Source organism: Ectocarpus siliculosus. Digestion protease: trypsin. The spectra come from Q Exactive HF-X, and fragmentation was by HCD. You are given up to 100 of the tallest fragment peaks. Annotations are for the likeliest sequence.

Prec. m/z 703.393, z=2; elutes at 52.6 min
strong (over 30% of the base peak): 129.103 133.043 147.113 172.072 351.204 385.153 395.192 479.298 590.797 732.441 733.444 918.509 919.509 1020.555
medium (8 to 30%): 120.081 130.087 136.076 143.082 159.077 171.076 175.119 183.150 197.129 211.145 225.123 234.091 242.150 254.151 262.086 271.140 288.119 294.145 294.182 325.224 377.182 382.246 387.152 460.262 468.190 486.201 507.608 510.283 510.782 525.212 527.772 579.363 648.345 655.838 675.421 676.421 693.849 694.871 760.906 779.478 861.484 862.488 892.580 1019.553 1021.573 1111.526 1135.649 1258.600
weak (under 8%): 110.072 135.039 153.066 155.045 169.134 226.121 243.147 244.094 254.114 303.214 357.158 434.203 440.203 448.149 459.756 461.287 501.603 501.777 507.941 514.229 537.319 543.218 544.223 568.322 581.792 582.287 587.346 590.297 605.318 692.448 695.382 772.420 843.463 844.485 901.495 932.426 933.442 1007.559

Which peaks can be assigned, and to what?
147.113  y1 +K
303.214  y2 +R
579.363  y4 +YL
692.448  y5 +I
779.478  y6 +S
1135.649  y9 +NEL
568.322  y9 2+
172.072  b2 +NG
271.140  b3 +V
514.229  b5 +NE
129.103  y1-H2O
130.087  y1-NH3
675.421  y5-NH3
155.045  b2-NH3
254.114  b3-NH3
243.147  a3
136.076  Imm-Y

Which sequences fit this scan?
NGVNELSIYLRK - confident, 99%

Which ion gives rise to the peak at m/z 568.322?
m/z 568.322 is y9 2+: the last 9 residues (NELSIYLRK), charge 2+.

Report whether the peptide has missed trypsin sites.
1 in total, after R11.

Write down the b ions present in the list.
b2, b3 and b5.

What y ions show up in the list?
y1, y2, y4, y5, y6 and y9.